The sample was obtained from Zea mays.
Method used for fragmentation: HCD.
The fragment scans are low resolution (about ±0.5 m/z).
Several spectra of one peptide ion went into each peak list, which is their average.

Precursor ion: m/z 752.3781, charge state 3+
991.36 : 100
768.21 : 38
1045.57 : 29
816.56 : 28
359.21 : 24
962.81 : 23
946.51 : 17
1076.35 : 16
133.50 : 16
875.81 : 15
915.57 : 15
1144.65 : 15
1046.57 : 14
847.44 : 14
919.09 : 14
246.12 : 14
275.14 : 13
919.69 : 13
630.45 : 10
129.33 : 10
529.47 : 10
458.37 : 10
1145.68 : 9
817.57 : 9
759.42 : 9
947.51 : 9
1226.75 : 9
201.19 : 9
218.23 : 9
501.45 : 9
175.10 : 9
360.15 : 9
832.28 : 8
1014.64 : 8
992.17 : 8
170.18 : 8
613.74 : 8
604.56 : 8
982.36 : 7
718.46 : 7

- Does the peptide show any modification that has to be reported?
  Yes. What should be reported: carbamidomethylation on C2.

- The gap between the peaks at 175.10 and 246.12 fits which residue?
  Subtraction gives 71.02, which matches the residue mass of alanine (A) (71.04).

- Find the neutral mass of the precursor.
  By the relation M = (m/z − 1.00728) × 3, M is 2254.112 Da.

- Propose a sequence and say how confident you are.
  NC(+57.02)GSSSQPRPAVVVGEEAALAR (near certain)

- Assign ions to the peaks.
  991.36 y20^2; 768.21 y15^2; 816.56 y8; 359.21 y3; 962.81 y19^2; 946.51 a9; 875.81 y17^2; 915.57 y9; 919.09 y18^2; 246.12 y2; 275.14 b2; 630.45 y6; 458.37 y9^2; 817.57 y8 isotope; 759.42 y7; 501.45 y5; 175.10 y1; 360.15 y3 isotope; 832.28 y16^2; 1014.64 y10; 982.36 y20-H2O^2

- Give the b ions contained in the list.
  b2.